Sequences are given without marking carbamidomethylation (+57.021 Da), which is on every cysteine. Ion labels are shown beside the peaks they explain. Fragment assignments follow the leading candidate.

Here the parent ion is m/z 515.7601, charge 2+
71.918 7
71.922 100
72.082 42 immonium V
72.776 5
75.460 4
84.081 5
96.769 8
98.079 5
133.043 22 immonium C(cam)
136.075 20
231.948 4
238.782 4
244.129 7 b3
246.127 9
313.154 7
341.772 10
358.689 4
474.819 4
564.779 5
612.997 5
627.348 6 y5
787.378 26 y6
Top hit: SGVCIPNQR
Match confidence: very likely, 90%
Other candidates: none close
Chemical formula: C41H71N15O14S; Monoisotopic mass: 1029.5026 Da; Matched intensity: 33%; Measured neutral mass: 1029.506 Da; Order taken from the database: S1-V3, I5-R9

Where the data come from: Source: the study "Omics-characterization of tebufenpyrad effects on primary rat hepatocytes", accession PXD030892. Sample species: Rattus norvegicus. Sample conditions: treatment: vehicle (DMSO); dose: 0 µM (1% DMSO); time: 24 h. The protease here was trypsin. Measured on Q Exactive.